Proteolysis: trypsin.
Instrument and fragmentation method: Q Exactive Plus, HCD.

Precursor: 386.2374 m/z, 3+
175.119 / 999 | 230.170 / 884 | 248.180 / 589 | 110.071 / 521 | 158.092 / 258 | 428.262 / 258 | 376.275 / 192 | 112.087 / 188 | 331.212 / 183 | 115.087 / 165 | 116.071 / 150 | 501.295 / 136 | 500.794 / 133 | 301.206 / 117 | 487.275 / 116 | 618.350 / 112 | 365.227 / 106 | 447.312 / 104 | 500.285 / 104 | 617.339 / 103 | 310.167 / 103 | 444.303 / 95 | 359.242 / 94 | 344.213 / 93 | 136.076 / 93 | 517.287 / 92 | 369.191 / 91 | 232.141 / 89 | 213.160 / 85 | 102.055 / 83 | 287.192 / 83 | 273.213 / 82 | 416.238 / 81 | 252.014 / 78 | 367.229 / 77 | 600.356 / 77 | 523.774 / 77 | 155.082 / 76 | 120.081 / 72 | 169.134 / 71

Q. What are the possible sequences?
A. [+229.1629]-TLERPVGR (confident, 99%)

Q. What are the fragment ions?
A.
m/z 175.12: y(1)
m/z 232.14: y(2)
m/z 428.26: y(4)
m/z 444.30: b(2)
m/z 365.23: b(4)^2+
m/z 158.09: y(1)-NH3
m/z 102.06: imm. E
m/z 112.09: imm. R-NH3
m/z 230.17: intact tag